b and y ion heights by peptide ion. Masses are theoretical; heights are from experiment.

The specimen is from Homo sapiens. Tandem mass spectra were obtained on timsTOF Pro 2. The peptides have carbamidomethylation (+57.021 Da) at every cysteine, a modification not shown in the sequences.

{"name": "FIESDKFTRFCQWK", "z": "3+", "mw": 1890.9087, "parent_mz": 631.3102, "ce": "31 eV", "mz_values": [816.385, 751.864, 650.835, 716.340, 873.409, 636.325, 708.348, 872.927, 477.234, 621.281, 867.425, 261.160, 780.369, 924.451, 390.202, 968.472, 768.350, 1172.567], "intensity_values": [100, 36, 23, 23, 23, 23, 20, 20, 20, 19, 18, 17, 16, 15, 13, 11, 9, 5], "ann": ["y12++", "y11++", "y9++", "b11++", "b13++", "b10++", "y10++", "y13++", "b4", "y4", "b7", "b2", "b12++", "y6", "b3", "b8", "y5", "y8"]}

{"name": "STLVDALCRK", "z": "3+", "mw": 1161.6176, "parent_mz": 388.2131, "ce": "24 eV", "mz_values": [381.700, 431.234, 647.366, 463.245, 576.329, 861.461, 762.393], "intensity_values": [100, 94, 67, 63, 61, 58, 55], "ann": ["y6++", "y7++", "y5", "y3", "y4", "y7", "y6"]}

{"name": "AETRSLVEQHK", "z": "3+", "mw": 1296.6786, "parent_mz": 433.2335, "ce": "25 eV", "mz_values": [549.307, 613.828, 541.273, 640.341, 658.352, 284.172, 229.622, 412.230, 273.138, 545.268, 757.420, 886.463, 1014.521], "intensity_values": [100, 64, 62, 52, 50, 50, 42, 40, 34, 31, 23, 21, 20], "ann": ["y9++", "y10++", "y4", "y5", "b6", "y2", "b4++", "y3", "b5++", "b5", "b7", "b8", "b9"]}

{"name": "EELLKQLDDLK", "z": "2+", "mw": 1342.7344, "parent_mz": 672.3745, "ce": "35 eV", "mz_values": [485.261, 859.488, 490.251, 260.197, 731.393, 375.224, 259.092, 613.356, 372.177, 854.498, 1197.636, 603.335, 972.572, 1085.656, 1084.552, 969.525, 741.414], "intensity_values": [100, 94, 90, 86, 84, 71, 64, 60, 51, 46, 40, 39, 35, 32, 31, 29, 25], "ann": ["b4", "y7", "y4", "y2", "y6", "y3", "b2", "b5", "b3", "b7", "b10", "y5", "y8", "y9", "b9", "b8", "b6"]}

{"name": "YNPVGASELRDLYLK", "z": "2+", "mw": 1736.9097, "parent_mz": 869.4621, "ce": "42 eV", "mz_values": [260.197, 1315.664, 423.260, 278.114, 474.235, 920.556, 602.293, 1264.690, 1460.811, 1202.580, 536.344, 375.166, 818.368, 1136.631], "intensity_values": [100, 99, 84, 83, 81, 76, 60, 54, 51, 50, 45, 42, 34, 25], "ann": ["y2", "b12", "y3", "b2", "b4", "y7", "b6", "y11", "y13", "b11", "y4", "b3", "b8", "y9"]}

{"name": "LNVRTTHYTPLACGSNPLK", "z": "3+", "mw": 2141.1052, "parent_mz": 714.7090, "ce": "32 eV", "mz_values": [543.788, 528.779, 411.733, 493.264, 1056.551, 579.303, 846.414, 779.888, 648.857, 684.375, 764.390, 775.377, 1086.569, 357.250, 558.325, 959.498, 998.507, 893.439, 985.521, 836.417, 1015.018, 1157.598, 480.253, 592.315, 584.352, 1320.662, 685.399, 822.458, 615.346], "intensity_values": [100, 78, 52, 50, 42, 41, 39, 33, 31, 29, 27, 27, 26, 25, 25, 24, 23, 23, 23, 21, 21, 18, 17, 16, 15, 15, 14, 12, 8], "ann": ["b9++", "y10++", "b7++", "b8++", "y10", "y11++", "y8", "y14++", "b11++", "b12++", "b13++", "y7", "b9", "y3", "y5", "y9", "b18++", "b16++", "b8", "b15++", "y18++", "y11", "y9++", "b10++", "b5", "y12", "b6", "b7", "y6"]}

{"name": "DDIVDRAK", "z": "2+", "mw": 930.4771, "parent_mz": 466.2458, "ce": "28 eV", "mz_values": [588.346, 489.278, 374.251, 701.430, 816.457, 231.061, 344.145, 785.379, 714.342], "intensity_values": [100, 30, 27, 25, 20, 15, 14, 14, 8], "ann": ["y5", "y4", "y3", "y6", "y7", "b2", "b3", "b7", "b6"]}

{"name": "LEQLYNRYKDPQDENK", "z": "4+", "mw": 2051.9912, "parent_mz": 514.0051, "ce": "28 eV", "mz_values": [730.337, 423.185, 845.364, 646.815, 365.672, 505.225, 243.134, 633.284, 761.383, 785.368, 841.910], "intensity_values": [100, 55, 48, 41, 40, 35, 33, 26, 24, 24, 20], "ann": ["y6", "y7++", "y7", "y10++", "y6++", "y4", "b2", "y5", "b6", "y12++", "y13++"]}

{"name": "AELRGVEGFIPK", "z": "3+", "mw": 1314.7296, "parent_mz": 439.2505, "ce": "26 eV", "mz_values": [244.166, 1072.579, 558.332, 622.854, 527.294, 470.272, 690.382, 561.340, 812.426, 626.362, 1002.573], "intensity_values": [100, 55, 53, 48, 42, 37, 37, 31, 29, 16, 5], "ann": ["y2", "b10", "y10++", "y11++", "b5", "b4", "y6", "y5", "b8", "b6", "y9"]}

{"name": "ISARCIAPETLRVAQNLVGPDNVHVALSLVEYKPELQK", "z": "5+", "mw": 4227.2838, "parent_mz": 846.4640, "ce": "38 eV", "mz_values": [453.258, 890.978, 499.758, 808.967, 833.956, 1118.602, 742.446, 1025.565, 947.520, 1034.552, 701.376, 997.054, 984.052, 759.432, 614.351, 1090.092, 1131.605, 905.509, 1168.136], "intensity_values": [100, 99, 88, 72, 72, 67, 62, 60, 57, 57, 55, 48, 48, 44, 44, 41, 34, 32, 17], "ann": ["y7++", "b16++", "b9++", "y14++", "b15++", "y20++", "y6", "b19++", "b17++", "y8", "b6", "b18++", "y17++", "y13++", "y5", "y19++", "b21++", "y7", "y21++"]}